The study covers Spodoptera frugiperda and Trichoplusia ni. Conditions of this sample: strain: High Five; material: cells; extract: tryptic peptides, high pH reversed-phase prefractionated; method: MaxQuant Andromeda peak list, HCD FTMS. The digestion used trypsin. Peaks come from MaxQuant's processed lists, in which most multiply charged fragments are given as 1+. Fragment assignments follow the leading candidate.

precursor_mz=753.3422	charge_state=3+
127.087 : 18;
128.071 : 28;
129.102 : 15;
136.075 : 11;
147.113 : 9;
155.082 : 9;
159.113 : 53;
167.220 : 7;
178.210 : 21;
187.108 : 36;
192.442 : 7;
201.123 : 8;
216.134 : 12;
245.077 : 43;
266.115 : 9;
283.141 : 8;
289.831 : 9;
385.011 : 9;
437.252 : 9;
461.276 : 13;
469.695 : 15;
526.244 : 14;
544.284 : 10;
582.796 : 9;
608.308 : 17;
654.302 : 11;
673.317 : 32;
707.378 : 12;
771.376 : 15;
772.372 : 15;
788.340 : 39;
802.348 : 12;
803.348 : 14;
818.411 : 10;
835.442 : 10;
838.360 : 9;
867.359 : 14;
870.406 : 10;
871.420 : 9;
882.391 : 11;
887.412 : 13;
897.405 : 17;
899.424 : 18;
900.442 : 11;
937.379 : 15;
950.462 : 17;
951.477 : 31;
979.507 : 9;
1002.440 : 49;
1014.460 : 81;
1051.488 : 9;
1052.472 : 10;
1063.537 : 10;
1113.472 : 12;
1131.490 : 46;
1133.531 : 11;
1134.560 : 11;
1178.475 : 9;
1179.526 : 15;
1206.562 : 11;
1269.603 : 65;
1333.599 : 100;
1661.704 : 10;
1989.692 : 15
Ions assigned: y1 +K (147.113), y4 +NSL (461.276), y5 +M(+15.99) (608.308), y6 +Y (771.376), y7 +Q (899.424), y8 +D (1014.460), b2 +SK (216.134), b6 (673.317), b7 +D (788.340), b8 +V (887.412), b9 +D (1002.440), b10 +E (1131.490), y1-18 (129.102), y6-64 (707.378), y7-17 (882.391), y8-64 (950.462), y9-64 (1063.537), b10-18 (1113.472), Imm-Y (136.075)
Proposed sequence: SKQEAEDVDELDQYM(+15.99)NSLK
Confidence: 99%
PTMs: oxidation on M15
Formula: C93H148N24O39S
Bonds covered: 12 of 18
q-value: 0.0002
Taxon: Trichoplusia ni
Neutral mass: 2257.005 Da